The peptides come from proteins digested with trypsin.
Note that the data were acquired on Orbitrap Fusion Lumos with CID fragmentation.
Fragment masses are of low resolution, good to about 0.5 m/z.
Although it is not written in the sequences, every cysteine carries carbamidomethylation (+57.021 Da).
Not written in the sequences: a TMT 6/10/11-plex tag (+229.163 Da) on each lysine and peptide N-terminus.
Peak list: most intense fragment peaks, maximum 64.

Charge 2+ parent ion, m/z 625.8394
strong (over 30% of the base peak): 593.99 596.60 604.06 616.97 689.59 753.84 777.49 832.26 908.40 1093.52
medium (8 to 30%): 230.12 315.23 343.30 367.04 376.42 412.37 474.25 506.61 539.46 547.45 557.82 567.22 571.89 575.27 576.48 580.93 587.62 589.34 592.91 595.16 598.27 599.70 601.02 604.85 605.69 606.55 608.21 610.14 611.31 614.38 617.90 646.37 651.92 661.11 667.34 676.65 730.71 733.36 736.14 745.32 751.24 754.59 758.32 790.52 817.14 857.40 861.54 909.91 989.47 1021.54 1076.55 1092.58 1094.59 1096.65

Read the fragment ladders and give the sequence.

Converting the precursor at m/z 625.8394 (2+) to neutral mass gives 1249.664 Da.

Start at 1.007 (a proton) and follow the b series from the N-terminus:
b1 343.30: +342.29 = L/I with the terminal +229.16
b2 474.25: +130.95 = M
b3 575.27: +101.02 = T
b4 646.37: +71.10 = A
b5 733.36: +86.99 = S
b6 861.54: +128.18 = Q
b7 989.47: +127.93 = Q
b8 1076.55: +87.08 = S
From the final b ion to the whole peptide (MH+ minus water): 156.11 = R

Calculated mass 1249.665 Da; matched peptide LMTASQQSR. Caveat: nothing in these steps tells L from I.

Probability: 0.99
Peaks accounted for: 777.49 [y_7], 908.40 [y_8], 343.30 [b_1], 474.25 [b_2], 575.27 [b_3], 646.37 [b_4], 733.36 [b_5], 861.54 [b_6], 989.47 [b_7], 1076.55 [b_8], 315.23 [a_1], 547.45 [a_3], 616.97 [precursor-H2O++]